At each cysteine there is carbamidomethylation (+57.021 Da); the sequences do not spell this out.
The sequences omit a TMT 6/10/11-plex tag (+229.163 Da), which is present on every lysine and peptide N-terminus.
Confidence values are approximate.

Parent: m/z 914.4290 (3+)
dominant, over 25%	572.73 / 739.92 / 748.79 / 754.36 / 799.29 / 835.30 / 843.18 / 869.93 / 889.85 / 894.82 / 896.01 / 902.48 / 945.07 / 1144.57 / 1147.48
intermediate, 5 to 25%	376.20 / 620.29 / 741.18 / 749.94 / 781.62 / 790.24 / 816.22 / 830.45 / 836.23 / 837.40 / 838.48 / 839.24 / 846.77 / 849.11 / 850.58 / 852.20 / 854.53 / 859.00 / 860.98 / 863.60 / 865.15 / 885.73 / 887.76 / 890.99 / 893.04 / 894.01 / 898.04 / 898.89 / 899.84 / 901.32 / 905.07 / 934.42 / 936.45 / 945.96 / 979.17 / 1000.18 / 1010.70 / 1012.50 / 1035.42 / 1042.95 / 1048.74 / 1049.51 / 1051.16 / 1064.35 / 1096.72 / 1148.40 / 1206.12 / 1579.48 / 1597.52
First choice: TPES(+79.97)QPDT(+79.97)PPGTPLVSQDEK
Estimated confidence: 0.40
Alternatives: T(+79.97)PESQPDT(+79.97)PPGTPLVSQDEK [0.30]; T(+79.97)PESQPDTPPGT(+79.97)PLVSQDEK [0.20]; TPES(+79.97)QPDTPPGT(+79.97)PLVSQDEK [0.10]
Positional isomers that this scan does not fully resolve.
Neutral mass: 2740.265 Da
Ions assigned (top candidate): 748.79 [b11²⁺ or y12²⁺] | 835.30 [y5] | 945.07 [b15-H2O²⁺ or y15²⁺] | 1144.57 [y8] | 572.73 [y8²⁺] | 1147.48 [b8-H3PO4] | 739.92 [b11-H2O²⁺ or y12-H2O²⁺] | 754.36 [b5-H3PO4] | 799.29 [b12²⁺ or b13-H3PO4²⁺] | 790.24 [b12-H2O²⁺ or y13-H3PO4²⁺] | 934.42 [y6] | 620.29 [y3] | 852.20 [b5] | 1597.52 [b12] | 905.07 [b15-H3PO4²⁺] | 1012.50 [b17-H3PO4²⁺] | 1064.35 [b7] | 1148.40 [b8-H3PO4 M+1] | 836.23 [y5 M+1] | 376.20 [y1] | 1206.12 [y19²⁺]

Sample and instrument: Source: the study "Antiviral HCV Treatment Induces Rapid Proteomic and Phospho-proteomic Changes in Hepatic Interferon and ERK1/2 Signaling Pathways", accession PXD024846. The sample was sourced from Homo sapiens. Sample conditions: material: liver biopsy; clinical group: chronic hepatitis C virus infection; treatment: before and after direct-acting antiviral therapy mixed in TMT plex. Spectra were acquired on Orbitrap Fusion. Fragments were measured at unit resolution, so match them within 0.5 m/z.